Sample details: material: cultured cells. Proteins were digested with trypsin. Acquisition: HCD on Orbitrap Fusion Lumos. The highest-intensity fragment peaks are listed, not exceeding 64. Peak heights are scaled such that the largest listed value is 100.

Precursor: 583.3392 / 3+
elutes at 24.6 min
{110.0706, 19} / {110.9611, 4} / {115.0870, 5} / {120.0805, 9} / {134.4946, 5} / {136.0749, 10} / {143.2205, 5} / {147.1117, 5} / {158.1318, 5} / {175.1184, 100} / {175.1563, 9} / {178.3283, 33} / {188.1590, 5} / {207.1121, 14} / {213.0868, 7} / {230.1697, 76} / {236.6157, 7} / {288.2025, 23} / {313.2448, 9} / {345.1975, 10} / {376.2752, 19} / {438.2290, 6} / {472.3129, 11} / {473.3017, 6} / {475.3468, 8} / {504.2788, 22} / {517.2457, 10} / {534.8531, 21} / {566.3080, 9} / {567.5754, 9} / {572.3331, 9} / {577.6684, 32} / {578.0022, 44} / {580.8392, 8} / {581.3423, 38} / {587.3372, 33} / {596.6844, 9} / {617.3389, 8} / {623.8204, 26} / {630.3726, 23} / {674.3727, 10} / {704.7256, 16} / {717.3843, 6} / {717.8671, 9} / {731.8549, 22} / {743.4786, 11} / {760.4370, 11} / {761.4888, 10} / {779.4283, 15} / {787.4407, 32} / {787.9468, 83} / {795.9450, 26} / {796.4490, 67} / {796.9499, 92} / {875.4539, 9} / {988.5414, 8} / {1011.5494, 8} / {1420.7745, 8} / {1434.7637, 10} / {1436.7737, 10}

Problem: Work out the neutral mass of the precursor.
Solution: 1746.996 Da, i.e. (m/z − 1.00728) × 3.

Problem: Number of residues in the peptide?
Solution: Residues: 11.

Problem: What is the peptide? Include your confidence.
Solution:
1. NK[TMT6plex]DSNSIIK[TMT6plex]DR | 0.95

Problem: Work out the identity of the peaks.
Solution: 175.1184: y(1) | 438.2290: b(6)(2+) | 472.3129: b(2) | 572.3331: y(8)-H2O(2+) | 577.6684: parent-NH3(3+) | 578.0022: parent-NH3(3+) iso1 | 581.3423: y(8)(2+) | 587.3372: b(3) | 630.3726: y(3)-NH3 | 674.3727: b(4) | 743.4786: y(4)-NH3 | 787.4407: b(10)(2+) | 875.4539: b(6) | 988.5414: b(7)

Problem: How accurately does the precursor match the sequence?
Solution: The computed m/z is 583.3404; the error is therefore -2.1 ppm.

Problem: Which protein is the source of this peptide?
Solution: Lymphoid-specific helicase (HELLS, Q9NRZ9), residues 176 to 186.